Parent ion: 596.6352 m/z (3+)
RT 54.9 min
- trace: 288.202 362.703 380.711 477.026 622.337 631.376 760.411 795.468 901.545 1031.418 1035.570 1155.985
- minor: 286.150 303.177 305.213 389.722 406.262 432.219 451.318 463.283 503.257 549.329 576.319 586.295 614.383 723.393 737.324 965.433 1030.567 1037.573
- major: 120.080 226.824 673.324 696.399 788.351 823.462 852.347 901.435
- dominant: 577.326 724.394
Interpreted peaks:
F immonium	120.080
y2-NH3+	286.150
y2+	303.177
intact tag	305.213
b1+	406.262
y3+	432.219
b2+	463.283
y4+	503.257
a3+	549.329
b3+	577.326
y5-CH4SO+	586.295
y6-CH4SO+	673.324
a4+	696.399
b4+	724.394
y6+	737.324
y7-CH4SO+	788.351
a5+	795.468
b5+	823.462
y7+	852.347
y8-CH4SO+	901.435
y8+	965.433
Sequences that fit:
  (+304.21)-TGNFVIDSM(+15.99)AEQR 0.99
Monoisotopic mass: 1786.8844 Da | Precursor error: -0.4 ppm | Intensity explained: 80% | Backbone bonds with an ion: 10 of 12 | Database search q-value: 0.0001 | From protein: CTP synthase (pyrG, Q6MPP0) | Residues: 412-424

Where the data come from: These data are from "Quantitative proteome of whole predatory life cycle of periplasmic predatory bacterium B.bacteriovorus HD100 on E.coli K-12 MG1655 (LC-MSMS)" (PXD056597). Biological source: Bdellovibrio bacteriovorus HD100. Conditions of this sample: strain: HD100 and K-12 MG1655; material: cell pellet; genotype: wild type; medium: Ca/HEPES buffer. Proteins were cut into peptides with trypsin. Measurements were performed with Orbitrap Fusion Lumos as the instrument.